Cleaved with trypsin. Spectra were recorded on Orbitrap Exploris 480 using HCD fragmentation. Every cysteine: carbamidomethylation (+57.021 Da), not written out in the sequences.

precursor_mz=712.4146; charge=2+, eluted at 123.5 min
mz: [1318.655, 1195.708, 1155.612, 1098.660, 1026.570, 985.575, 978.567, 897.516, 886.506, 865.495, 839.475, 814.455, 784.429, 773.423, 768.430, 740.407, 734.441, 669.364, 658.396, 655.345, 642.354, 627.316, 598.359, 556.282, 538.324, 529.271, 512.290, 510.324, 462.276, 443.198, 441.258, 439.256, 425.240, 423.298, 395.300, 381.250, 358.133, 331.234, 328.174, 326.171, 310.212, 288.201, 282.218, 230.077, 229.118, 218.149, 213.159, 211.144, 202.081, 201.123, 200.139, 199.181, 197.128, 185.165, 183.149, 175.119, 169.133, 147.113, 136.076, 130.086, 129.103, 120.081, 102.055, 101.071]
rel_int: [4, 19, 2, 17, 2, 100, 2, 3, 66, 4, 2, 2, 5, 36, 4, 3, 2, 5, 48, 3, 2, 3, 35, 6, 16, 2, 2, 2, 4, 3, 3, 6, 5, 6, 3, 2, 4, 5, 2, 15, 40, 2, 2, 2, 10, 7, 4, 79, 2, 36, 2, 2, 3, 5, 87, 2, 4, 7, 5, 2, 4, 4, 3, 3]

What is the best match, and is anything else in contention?
DIPIVIDPVMIAK
Estimated confidence: 99%

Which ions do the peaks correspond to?
y1 = 147.113; y2 = 218.149; y3 = 331.234; y4 = 462.276; y6 = 658.396; y7 = 773.423; y8 = 886.506; y9 = 985.575; y10 = 1098.660; y11 = 1195.708; y11^2+ = 598.359; b2 = 229.118; b3 = 326.171; b4 = 439.256; b5 = 538.324; y1-H2O = 129.103; y1-NH3 = 130.086; y2-H2O = 200.139; a2 = 201.123; internal-PV-CO = 169.133; internal-IP-CO = 183.149; internal-IV-CO = 185.165; internal-PV = 197.128; internal-IP = 211.144; internal-IV = 213.159; internal-PIV = 310.212; internal-IPIV = 423.298; internal-VIDP = 425.240; internal-DPVM = 443.198; internal-PVMIA = 512.290
Likely also present: NDQLAYLYEELAALTGSHK (3+, m/z 712.70): b2 = 230.077; b3 = 358.133; y5 = 529.271; y6 = 642.354; y8 = 784.429; y9 = 897.516